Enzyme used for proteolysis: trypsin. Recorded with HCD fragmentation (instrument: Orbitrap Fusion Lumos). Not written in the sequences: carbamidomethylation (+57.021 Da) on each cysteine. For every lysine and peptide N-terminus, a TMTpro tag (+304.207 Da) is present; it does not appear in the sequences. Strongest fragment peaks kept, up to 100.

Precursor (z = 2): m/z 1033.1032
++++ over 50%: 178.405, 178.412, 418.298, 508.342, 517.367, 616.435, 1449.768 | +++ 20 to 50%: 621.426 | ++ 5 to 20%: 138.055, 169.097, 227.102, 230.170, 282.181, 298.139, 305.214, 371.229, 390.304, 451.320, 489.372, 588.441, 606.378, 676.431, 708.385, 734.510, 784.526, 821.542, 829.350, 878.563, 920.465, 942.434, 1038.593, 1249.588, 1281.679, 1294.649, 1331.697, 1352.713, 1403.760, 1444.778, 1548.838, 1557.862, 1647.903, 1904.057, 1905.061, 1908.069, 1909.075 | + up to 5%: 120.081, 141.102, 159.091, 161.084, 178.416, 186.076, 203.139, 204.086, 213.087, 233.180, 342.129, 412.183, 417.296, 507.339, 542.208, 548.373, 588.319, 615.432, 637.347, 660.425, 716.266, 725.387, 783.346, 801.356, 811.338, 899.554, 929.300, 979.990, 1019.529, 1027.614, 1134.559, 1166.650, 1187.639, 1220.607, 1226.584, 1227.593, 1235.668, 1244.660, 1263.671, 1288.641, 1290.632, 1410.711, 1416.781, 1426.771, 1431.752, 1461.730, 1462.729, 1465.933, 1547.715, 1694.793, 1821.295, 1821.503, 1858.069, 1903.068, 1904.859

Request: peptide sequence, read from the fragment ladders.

The 2+ precursor ion, m/z 1033.1032, has neutral mass 2064.192 Da.

Here is the y series, read from the C-terminus and starting from water plus a proton (19.018):
y1 451.320: +432.302 = K(+304.21)
y2 508.342: +57.022 = G
y3 621.426: +113.084 = L/I
y4 734.510: +113.084 = L/I
y5 821.542: +87.032 = S
y6 878.563: +57.021 = G
y7 1038.593: +160.030 = C(+57.02)
y8 1166.650: +128.057 = Q
y9 1281.679: +115.029 = perhaps D
y10 1352.713: +71.034 = A
y11 1449.768: +97.055 = P
y12 1548.838: +99.070 = V
y13 1647.903: +99.065 = V
MH+ - last y ion: 417.30 = L/I with the terminal +304.21

Beginning at a proton (1.007), read the b ions from the N-terminus:
b1 418.298: +417.291 = L/I with the terminal +304.21
b2 517.367: +99.069 = V
b3 616.435: +99.068 = V
b5 784.526: +168.091 = a gap that may be A + P (this step gives no order)
b6 899.554: +115.028 = perhaps D
b7 1027.614: +128.060 = Q
b8 1187.639: +160.025 = C(+57.02)
b9 1244.660: +57.021 = G
b10 1331.697: +87.037 = S
b11 1444.778: +113.081 = L/I
b12 1557.862: +113.084 = L/I
Subtract the last b ion from the whole peptide (MH+, less water): 489.33 = a gap that may be G + K(+304.21) (this step gives no order)

Sequence with mass gaps: LVVPA<115.028>QCGSLLGK. Read L as L or I.

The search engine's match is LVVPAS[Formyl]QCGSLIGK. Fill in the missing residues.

115.028 Da is S[Formyl], whose residues add up to 115.027.
Peptide mass: 2064.190 Da (calculated).

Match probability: 0.90
Peak labels: {"y1": 451.32, "y2": 508.34, "y3": 621.43, "y4": 734.51, "y5": 821.54, "y6": 878.56, "y7": 1038.59, "y8": 1166.65, "y9": 1281.68, "y10": 1352.71, "y11": 1449.77, "y11++": 725.39, "y12": 1548.84, "y13": 1647.90, "b1": 418.30, "b2": 517.37, "b3": 616.44, "b5": 784.53, "b6": 899.55, "b7": 1027.61, "b8": 1187.64, "b9": 1244.66, "b10": 1331.70, "b11": 1444.78, "b12": 1557.86, "y9-H2O": 1263.67, "y11-H2O": 1431.75, "b11-H2O": 1426.77, "a1": 390.30, "a2": 489.37, "a3": 588.44, "a11": 1416.78, "int. PA-CO": 141.10, "int. PA": 169.10, "int. GSLI": 371.23, "int. PAS[Formyl]Q": 412.18, "intact tag": 305.21}